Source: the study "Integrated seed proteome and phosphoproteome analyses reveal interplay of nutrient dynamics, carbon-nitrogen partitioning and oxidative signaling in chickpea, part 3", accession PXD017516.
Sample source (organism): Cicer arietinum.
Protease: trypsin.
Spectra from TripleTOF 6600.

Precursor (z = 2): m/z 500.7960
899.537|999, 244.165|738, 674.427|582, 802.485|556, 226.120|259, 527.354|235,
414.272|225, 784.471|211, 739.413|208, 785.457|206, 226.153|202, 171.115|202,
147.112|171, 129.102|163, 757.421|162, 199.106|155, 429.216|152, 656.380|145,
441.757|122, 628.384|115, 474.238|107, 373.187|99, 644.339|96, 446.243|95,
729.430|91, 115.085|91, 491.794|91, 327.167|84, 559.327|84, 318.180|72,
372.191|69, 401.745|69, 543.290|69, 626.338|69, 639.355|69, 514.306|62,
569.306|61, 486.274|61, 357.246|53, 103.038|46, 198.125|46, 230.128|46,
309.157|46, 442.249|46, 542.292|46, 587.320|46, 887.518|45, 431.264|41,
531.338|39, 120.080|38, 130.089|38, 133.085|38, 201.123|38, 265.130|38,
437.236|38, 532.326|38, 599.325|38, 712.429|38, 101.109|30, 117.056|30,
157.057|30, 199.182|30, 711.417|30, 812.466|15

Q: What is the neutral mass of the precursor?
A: Taking the proton mass 1.00728 off the m/z and then multiplying by 2 gives 999.577 Da.

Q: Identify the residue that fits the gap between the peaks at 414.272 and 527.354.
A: Spacing 113.082 -> leucine or isoleucine (L/I), residue mass 113.084.

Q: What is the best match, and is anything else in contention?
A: TPQFLGLPK
Certainty: 99%

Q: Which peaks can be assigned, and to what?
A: F immonium 120.080, y1-H2O 129.102, y1-NH3 130.089, y1 147.112, a2 171.115, internal PQ-CO 198.125, b2 199.106, internal PQ 226.120, y2-H2O 226.153, y2 244.165, b3-H2O 309.157, internal FLG 318.180, b3 327.167, y3 357.246, internal PQF 373.187, y7++ 401.745, y4 414.272, internal FLGL 431.264, y8-NH3++ 441.757, a4 446.243, b4 474.238, internal PQFL 486.274, p-H2O++ 491.794, y5 527.354, internal PQFLG 543.290, a5 559.327, b5-H2O 569.306, b5 587.320, b6-H2O 626.338, b6 644.339, internal PQFLGL 656.380, y6 674.427, a7 729.430, b7-H2O 739.413, b7 757.421, y7-NH3 785.457, y7 802.485, y8 899.537

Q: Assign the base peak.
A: It is y8 at m/z 899.537: the last 8 residues (PQFLGLPK), charge 1+.

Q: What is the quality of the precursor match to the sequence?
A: theoretical_mz=500.7949; error=+2.1 ppm.

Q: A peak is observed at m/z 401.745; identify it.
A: The identity of the m/z 401.745 peak is y7++: the last 7 residues (QFLGLPK), charge 2+.